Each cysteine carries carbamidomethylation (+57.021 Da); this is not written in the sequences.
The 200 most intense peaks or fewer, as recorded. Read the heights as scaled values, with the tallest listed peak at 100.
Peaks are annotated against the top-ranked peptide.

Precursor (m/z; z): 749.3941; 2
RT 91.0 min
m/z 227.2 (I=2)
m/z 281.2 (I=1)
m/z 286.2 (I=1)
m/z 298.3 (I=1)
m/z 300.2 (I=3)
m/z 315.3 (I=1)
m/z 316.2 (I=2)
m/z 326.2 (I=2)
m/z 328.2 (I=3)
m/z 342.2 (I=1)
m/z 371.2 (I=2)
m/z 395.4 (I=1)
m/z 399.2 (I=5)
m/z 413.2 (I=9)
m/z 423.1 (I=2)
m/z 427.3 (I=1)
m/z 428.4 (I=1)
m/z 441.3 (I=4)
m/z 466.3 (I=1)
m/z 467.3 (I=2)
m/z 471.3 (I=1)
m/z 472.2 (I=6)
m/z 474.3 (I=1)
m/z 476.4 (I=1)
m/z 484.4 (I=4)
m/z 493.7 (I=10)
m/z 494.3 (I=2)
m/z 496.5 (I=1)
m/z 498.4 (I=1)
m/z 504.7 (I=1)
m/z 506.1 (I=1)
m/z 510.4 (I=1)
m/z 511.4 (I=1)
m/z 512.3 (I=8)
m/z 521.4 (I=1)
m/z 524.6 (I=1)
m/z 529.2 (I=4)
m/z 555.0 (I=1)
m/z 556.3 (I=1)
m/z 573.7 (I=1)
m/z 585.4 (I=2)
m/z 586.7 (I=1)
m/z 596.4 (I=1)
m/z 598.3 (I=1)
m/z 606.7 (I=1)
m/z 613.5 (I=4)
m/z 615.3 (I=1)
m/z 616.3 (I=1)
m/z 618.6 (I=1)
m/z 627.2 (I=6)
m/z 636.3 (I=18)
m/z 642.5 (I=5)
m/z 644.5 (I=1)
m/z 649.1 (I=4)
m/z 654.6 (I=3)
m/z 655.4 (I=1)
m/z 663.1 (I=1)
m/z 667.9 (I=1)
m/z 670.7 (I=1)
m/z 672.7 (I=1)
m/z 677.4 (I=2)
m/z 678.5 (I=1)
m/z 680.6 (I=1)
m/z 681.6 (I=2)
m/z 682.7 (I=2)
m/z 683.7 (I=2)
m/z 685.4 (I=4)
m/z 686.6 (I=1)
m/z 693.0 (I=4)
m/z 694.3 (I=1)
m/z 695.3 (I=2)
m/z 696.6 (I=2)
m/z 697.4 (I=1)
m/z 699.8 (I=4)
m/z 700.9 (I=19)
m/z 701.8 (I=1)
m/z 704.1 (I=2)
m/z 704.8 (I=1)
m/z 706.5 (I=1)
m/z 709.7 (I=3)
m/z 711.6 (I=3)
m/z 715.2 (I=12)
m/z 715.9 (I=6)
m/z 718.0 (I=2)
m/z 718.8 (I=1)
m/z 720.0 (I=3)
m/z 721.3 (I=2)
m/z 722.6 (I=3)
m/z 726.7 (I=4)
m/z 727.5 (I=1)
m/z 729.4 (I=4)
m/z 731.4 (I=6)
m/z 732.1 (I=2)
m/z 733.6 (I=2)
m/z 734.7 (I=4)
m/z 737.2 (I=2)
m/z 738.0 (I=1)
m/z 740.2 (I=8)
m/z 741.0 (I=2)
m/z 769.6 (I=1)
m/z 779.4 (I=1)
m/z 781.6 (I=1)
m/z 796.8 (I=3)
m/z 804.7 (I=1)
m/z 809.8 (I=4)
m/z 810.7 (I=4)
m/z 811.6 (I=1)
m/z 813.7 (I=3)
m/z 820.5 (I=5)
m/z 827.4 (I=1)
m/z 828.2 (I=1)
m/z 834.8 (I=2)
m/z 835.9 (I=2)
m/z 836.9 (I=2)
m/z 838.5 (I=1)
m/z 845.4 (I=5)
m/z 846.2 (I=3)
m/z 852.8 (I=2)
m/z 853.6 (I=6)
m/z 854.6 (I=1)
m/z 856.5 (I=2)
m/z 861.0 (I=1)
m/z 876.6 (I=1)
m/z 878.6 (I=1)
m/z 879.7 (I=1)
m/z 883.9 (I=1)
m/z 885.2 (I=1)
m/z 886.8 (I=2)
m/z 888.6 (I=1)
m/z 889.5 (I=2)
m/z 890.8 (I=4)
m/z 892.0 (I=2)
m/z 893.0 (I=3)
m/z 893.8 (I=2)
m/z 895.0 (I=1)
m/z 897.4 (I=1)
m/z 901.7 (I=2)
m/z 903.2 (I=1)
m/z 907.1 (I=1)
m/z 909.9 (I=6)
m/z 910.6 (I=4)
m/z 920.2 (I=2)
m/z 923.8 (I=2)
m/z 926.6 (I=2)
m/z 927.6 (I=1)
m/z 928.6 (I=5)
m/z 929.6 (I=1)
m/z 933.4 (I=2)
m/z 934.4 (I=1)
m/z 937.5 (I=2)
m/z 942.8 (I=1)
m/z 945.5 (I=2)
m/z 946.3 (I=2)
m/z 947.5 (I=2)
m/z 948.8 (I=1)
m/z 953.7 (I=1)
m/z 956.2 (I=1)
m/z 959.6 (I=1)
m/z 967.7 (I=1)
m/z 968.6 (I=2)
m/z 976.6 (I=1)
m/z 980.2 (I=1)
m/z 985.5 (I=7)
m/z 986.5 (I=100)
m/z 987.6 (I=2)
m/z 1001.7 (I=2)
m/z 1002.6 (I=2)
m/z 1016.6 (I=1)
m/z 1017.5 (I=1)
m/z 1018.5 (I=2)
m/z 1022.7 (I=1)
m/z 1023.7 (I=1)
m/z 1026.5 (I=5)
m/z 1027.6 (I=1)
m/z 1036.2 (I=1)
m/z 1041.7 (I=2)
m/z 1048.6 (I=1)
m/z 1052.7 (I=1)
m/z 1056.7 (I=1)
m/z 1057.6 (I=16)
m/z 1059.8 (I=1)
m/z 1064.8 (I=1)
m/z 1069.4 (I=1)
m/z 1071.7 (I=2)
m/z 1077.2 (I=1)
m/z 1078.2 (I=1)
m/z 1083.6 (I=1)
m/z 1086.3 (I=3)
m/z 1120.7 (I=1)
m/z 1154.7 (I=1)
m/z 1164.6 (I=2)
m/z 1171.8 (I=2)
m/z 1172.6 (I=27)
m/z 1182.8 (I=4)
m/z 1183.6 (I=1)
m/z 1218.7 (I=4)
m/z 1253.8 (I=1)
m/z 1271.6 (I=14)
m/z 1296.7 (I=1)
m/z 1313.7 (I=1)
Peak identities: y2 +MR(+10.01) (316.2) | y4 +GV (472.2) | y5 +L (585.4) | y6 +G (642.5) | y7 +S (729.4) | y9 +PC (986.5) | y9 2+ (493.7) | y10 +A (1057.6) | y11 +D (1172.6) | y12 +V (1271.6) | y12 2+ (636.3) | y13 2+ +L (693.0) | b2 +IL (227.2) | b4 +VD (441.3) | b5 +A (512.3) | b10 (1026.5) | b12 +GV (1182.8) | a4 (413.2) | a5 (484.4) | prec-H2O 2+ (740.2) | y9 M+1 (987.6) | b10 M+1 (1027.6)
Possible sequences: {"ILVDAPCSGLGVMR(+10.01)": "very high"}
Calculated monoisotopic mass: 1496.7719 Da
Precursor error: +1.2 ppm
Explained intensity: 41%
Backbone bonds with an ion: 10 of 13
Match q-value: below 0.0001
Taxon: Staphylococcus aureus
Residues whose order the peaks leave open: P6-C7, G11-V12, M13-R14

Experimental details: Species: Staphylococcus aureus subsp. aureus str. Newman. Protease: trypsin. For these spectra the fragmentation method was CID. Fragment masses are of low resolution, good to about 0.5 m/z.